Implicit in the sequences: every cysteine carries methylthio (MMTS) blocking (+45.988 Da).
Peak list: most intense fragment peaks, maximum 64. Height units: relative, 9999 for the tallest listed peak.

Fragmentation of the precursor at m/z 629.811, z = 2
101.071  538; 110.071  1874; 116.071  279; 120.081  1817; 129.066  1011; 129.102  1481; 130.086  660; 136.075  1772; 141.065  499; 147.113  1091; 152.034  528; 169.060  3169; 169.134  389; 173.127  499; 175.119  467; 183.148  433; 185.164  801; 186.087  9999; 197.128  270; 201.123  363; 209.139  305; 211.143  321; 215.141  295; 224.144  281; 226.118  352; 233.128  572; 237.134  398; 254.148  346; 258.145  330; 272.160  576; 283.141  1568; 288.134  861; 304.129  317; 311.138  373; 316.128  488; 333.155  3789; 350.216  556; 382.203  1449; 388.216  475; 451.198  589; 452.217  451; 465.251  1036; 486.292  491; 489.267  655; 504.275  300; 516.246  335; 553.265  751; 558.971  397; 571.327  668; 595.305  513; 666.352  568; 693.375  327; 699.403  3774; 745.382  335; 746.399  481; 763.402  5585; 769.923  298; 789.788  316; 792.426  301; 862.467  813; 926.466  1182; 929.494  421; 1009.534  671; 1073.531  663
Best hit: GQFYPLTGM[Oxidation]TK
Assignment confidence: near certain, 99%
Not ruled out: none found
PTMs: oxidation on M9; Intensity explained: 73%; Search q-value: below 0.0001; Residues the ladder does not order: G1-Q2, G8-T10
Annotated peaks: immonium Q at 101.071, immonium F at 120.081, y(1)-H2O+ at 129.102, y(1)-NH3+ at 130.086, immonium Y at 136.075, y(1)+ at 147.113, b(2)-NH3+ at 169.060, int. PL-CO at 183.148, b(2)+ at 186.087, int. LT-H2O at 197.128, int. PL at 211.143, int. LT at 215.141, int. LTG-H2O at 254.148, int. LTG at 272.160, int. FY-CO at 283.141, int. FY at 311.138, b(3)-NH3+ at 316.128, b(3)+ at 333.155, y(7)++ at 382.203, y(4)-CH4SO+ at 388.216, y(4)+ at 452.217, y(5)-CH4SO+ at 489.267, int. PLTGM[Oxidation] at 516.246, y(5)+ at 553.265, y(6)+ at 666.352, y(7)-CH4SO+ at 699.403, y(7)+ at 763.402, y(8)-CH4SO+ at 862.467, y(8)+ at 926.466, y(9)-CH4SO+ at 1009.534, y(9)+ at 1073.531

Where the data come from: The sample was taken from Diaphorina citri. For digestion, trypsin was used. Instrument of acquisition: Q Exactive.